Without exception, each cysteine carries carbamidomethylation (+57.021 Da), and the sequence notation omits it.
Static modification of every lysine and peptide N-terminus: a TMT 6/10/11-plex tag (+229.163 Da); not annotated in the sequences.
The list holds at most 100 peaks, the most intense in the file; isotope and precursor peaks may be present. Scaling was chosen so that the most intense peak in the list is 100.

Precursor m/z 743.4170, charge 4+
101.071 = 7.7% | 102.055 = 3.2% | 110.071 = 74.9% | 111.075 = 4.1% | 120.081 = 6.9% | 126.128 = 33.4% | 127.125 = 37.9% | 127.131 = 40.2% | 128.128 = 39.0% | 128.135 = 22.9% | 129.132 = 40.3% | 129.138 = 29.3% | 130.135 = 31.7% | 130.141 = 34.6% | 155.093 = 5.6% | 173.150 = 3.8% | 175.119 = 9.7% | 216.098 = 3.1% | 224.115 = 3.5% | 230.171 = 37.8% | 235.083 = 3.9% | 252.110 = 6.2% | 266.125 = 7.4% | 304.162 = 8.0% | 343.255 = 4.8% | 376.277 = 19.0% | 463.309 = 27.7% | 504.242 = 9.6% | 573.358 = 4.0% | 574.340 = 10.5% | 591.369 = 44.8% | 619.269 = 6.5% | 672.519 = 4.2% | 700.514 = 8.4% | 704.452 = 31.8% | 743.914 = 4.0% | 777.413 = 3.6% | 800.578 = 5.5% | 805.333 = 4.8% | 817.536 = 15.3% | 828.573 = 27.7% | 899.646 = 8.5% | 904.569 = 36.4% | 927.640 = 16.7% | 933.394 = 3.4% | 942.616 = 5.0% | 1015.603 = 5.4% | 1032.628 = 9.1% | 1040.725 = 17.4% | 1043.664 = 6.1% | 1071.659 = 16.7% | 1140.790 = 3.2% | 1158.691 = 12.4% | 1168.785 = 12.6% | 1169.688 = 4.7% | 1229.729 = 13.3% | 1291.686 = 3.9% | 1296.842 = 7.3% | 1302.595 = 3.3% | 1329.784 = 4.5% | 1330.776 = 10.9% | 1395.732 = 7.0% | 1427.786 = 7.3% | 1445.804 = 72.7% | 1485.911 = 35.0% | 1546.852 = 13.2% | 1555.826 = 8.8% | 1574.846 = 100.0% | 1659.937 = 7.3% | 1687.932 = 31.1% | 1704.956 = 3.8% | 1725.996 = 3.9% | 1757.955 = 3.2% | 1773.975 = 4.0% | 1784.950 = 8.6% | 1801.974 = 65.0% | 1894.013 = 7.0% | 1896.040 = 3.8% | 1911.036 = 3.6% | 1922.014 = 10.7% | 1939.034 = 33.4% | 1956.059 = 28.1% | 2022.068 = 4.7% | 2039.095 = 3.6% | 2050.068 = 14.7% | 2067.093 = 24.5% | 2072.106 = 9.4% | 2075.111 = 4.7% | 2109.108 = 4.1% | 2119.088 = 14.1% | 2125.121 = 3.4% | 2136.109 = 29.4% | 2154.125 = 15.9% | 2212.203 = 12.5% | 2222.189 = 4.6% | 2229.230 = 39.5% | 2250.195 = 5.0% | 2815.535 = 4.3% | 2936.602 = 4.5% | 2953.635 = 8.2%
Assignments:
imm(Q): 101.071
imm(E): 102.055
imm(H): 110.071
imm(H)+i: 111.075
tag reporter: 126.128
tag reporter: 127.125
tag reporter: 127.131
tag reporter: 128.128
tag reporter: 128.135
tag reporter: 129.132
tag reporter: 129.138
tag reporter: 130.135
tag reporter: 130.141
int. QS: 216.098
int. NH-CO: 224.115
cleaved tag: 230.171
int. NH: 252.110
int. HQ: 266.125
b1: 343.255
y1: 376.277
y2: 463.309
y3-H2O: 573.358
y3-NH3: 574.340
y3: 591.369
a2: 672.519
b2: 700.514
y4: 704.452
a3: 800.578
y5: 817.536
b3: 828.573
y6: 904.569
b4: 942.616
y7-NH3: 1015.603
y7: 1032.628
a5: 1043.664
b5: 1071.659
b6: 1158.691
y8: 1169.688
b7: 1229.729
b8: 1330.776
b9-H2O: 1427.786
b9: 1445.804
a10: 1546.852
b10: 1574.846
a11: 1659.937
b11: 1687.932
a12: 1773.975
b12-NH3: 1784.950
b12: 1801.974
a13: 1911.036
b13-NH3: 1922.014
b13: 1939.034
a14: 2039.095
b14-NH3: 2050.068
b14: 2067.093
b15-H2O: 2136.109
b15: 2154.125
b16-NH3: 2250.195
Match: IKQNESATDEINHQSLIQSK
Probability: 99%
Chemical formula: C119[13C]12H219N32[15N]3O42 | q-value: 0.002 | From protein: Serine protease FAM111B (FAM111B, Q6SJ93) | Residues: 283-302 | Observed mass: 2969.639 Da

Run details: Organism: Homo sapiens. The sample: strain: iPSC line with NKX2-1 GFP and SFTPC tdTomato reporters; material: iPSC-derived alveolar epithelial type 2 cells; genotype: doxycycline-inducible KRAS G12D in AAVS1; extract: whole proteome; tmt mix: doxycycline vs vehicle. Proteolytic enzyme: trypsin. Measured on Q Exactive HF-X. Where isotope peaks gave a fragment's charge, it was converted to its singly charged m/z.